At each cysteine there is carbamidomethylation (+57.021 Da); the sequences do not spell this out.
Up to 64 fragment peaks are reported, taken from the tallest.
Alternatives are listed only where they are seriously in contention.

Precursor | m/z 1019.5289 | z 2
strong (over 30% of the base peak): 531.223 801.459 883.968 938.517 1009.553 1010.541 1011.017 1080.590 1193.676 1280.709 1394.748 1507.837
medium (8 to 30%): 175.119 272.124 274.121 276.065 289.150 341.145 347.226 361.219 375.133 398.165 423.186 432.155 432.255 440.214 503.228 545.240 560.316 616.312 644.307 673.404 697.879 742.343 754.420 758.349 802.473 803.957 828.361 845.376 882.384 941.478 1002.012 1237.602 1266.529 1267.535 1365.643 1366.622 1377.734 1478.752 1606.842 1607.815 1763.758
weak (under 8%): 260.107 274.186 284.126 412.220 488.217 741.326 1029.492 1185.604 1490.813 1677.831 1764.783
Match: GVDCVLNSLAAHQLQASVR
Chance of being right: 99%
Modifications: only the fixed ones
Molecular formula: C85H144N28O28S
Cleavages seen: 17 of 18
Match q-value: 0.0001
From protein: Fatty acid synthase (PSYICH_LOCUS15116, A0A9P0DBQ1)
Location: 1631-1649
Observed mass: 2037.043 Da
Residues the ladder does not order: G1-V2
Matched peaks: 175.119 is y1, 260.107 is internal CV, 272.124 is b3, 274.186 is y2, 276.065 is internal DC, 361.219 is y3, 375.133 is internal VDC, 432.155 is b4, 432.255 is y4, 488.217 is internal DCVL, 503.228 is a5, 531.223 is b5, 560.316 is y5, 616.312 is a6, 644.307 is b6, 673.404 is y6, 697.879 is y13^2+, 741.326 is b7-NH3, 754.420 is y14^2+, 758.349 is b7, 801.459 is y7, 803.957 is y15^2+, 828.361 is b8-NH3, 845.376 is b8, 883.968 is y16^2+, 938.517 is y8, 941.478 is y17^2+, 1009.553 is y9, 1011.017 is precursor-NH3^2+, 1080.590 is y10, 1193.676 is y11, 1237.602 is b12, 1280.709 is y12, 1377.734 is y13-NH3, 1394.748 is y13, 1478.752 is b14, 1490.813 is y14-NH3, 1507.837 is y14, 1677.831 is b16

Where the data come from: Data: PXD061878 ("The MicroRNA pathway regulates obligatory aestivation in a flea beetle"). The sample originates from Psylliodes chrysocephalus. Sample details: material: whole body, adult females (pool of 4). Protein cleavage by trypsin. Setup: Q Exactive, HCD.